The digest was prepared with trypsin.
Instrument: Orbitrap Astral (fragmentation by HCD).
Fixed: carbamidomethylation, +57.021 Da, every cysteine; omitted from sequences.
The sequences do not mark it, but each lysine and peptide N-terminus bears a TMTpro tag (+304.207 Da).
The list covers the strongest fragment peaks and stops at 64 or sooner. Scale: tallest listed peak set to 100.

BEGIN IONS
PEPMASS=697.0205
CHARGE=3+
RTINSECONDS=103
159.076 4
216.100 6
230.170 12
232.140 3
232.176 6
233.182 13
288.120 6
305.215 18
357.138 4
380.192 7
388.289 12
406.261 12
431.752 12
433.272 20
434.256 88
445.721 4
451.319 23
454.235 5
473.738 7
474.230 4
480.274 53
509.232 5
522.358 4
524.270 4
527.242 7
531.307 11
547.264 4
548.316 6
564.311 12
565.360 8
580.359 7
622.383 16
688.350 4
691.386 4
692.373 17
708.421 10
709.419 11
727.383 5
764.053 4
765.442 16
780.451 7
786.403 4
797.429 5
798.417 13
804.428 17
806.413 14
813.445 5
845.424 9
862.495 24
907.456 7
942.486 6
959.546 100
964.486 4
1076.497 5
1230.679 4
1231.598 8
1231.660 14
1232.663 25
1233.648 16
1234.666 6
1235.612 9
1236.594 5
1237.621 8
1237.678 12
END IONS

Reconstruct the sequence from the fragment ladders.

Precursor (3+) at m/z 697.0205: neutral mass 2088.040 Da.

The y series goes from the C-terminus, and its starting value is water plus a proton (19.018):
y1 451.319: +432.301 = K(+304.21)
y2 565.360: +114.041 = N
y3 622.383: +57.023 = G
y4 709.419: +87.036 = S
y5 780.451: +71.032 = A
How far from the last y ion to MH+? 1308.60 = unidentified residues

b series, read from the N-terminus, starting from a proton (1.007):
b1 433.272: +432.265 = Q with the terminal +304.21
b2 564.311: +131.039 = M
b3 692.373: +128.062 = Q
b4 806.413: +114.040 = N
b5 907.456: +101.043 = T
b6 964.486: +57.030 = G

Between the cleavages of b 964.486 and y 780.451, by the precursor mass: 345.12 = unidentified residues

What the steps support is QMQNTG[gap 345.12]ASGNK; they leave the rest open.

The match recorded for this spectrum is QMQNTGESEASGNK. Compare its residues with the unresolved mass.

345.12 Da is ESE, whose residues add up to 345.117.
Total: 2088.040 Da calculated, 2088.040 Da from the precursor.

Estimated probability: 99%
Fragment annotation:
tag ion: 305.215
b1: 433.272
y1: 451.319
b2: 564.311
y2: 565.360
y3: 622.383
b3: 692.373
y4: 709.419
y5: 780.451
b4: 806.413
b5: 907.456
b6: 964.486
b7-NH3: 1076.497